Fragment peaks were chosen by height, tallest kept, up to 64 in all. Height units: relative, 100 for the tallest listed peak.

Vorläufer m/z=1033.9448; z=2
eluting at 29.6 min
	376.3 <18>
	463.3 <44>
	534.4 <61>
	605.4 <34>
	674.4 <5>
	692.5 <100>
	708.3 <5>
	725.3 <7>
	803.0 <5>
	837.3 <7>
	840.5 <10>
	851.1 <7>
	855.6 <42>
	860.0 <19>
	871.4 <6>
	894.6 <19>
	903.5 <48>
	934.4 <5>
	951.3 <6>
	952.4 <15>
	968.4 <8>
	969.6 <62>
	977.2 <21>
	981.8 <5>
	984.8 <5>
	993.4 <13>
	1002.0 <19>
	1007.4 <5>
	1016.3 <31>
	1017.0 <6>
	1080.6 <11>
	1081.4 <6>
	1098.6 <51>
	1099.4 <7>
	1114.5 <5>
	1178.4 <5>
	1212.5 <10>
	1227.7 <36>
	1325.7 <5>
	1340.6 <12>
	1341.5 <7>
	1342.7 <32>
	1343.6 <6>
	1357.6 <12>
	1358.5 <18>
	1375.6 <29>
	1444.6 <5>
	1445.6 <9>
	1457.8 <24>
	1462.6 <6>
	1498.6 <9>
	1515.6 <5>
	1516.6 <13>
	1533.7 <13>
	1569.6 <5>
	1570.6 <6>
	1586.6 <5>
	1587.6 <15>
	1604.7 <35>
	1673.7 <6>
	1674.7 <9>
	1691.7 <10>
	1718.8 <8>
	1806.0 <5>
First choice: NFSNM(ox)DDEENYSAASK(tmt) (very high, 99%)
Elemental formula: C82[13C]4H128N21[15N]O35S; Calculated monoisotopic mass: 2065.8738 Da; Mass error: +0.6 ppm; Share of listed intensity explained: 84%; Cleavages seen: 15 of 15; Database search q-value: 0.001; Source protein: Centromere/kinetochore protein zw10 homolog (ZW10, O43264); Measured neutral mass: 2065.875 Da; Residues the ladder does not order: none
What each peak is: 376.3: y1 +K(tmt), 463.3: y2 +S, 534.4: y3 +A, 605.4: y4 +A, 692.5: y5 +S, 855.6: y6 +Y, 969.6: y7 +N, 1098.6: y8 +E, 1227.7: y9 +E, 1342.7: y10 +D, 1457.8: y11 +D, 1604.7: y12 +M(ox), 803.0: y12 2+, 1718.8: y13 +N, 860.0: y13 2+, 903.5: y14 2+ +S, 977.2: y15 2+ +F, 725.3: b6, 840.5: b7 +D, 1212.5: b10 +EEN, 1375.6: b11 +Y, 1462.6: b12 +S, 1533.7: b13 +A, 1691.7: b15 +AS, 674.4: y5-H2O, 1080.6: y8-H2O, 1325.7: y10-NH3, 851.1: y13-H2O 2+, 894.6: y14-H2O 2+, 708.3: b6-NH3, 951.3: b8-H2O, 952.4: b8-NH3, 1357.6: b11-H2O, 1358.5: b11-NH3, 1444.6: b12-H2O, 1445.6: b12-NH3, 1515.6: b13-H2O, 1516.6: b13-NH3, 1586.6: b14-H2O, 1587.6: b14-NH3, 1673.7: b15-H2O, 1674.7: b15-NH3, 1099.4: y8 isotope, 1343.6: y10 isotope

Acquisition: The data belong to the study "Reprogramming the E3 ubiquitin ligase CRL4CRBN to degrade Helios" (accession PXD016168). Species of origin: Homo sapiens. The sample: run type: fraction series; strain: Jurkat; material: cells; health: T-cell acute lymphoblastic leukemia cell line; time: 4 hours; tmt channels: vehicle (DMSO) x3, ALV1 1 µM, ALV2 1 µM; fraction: 21. Proteolytic enzyme: trypsin. MS/MS on Orbitrap Fusion Lumos, fragmentation by CID. Fragments were measured at unit resolution, so match them within 0.5 m/z.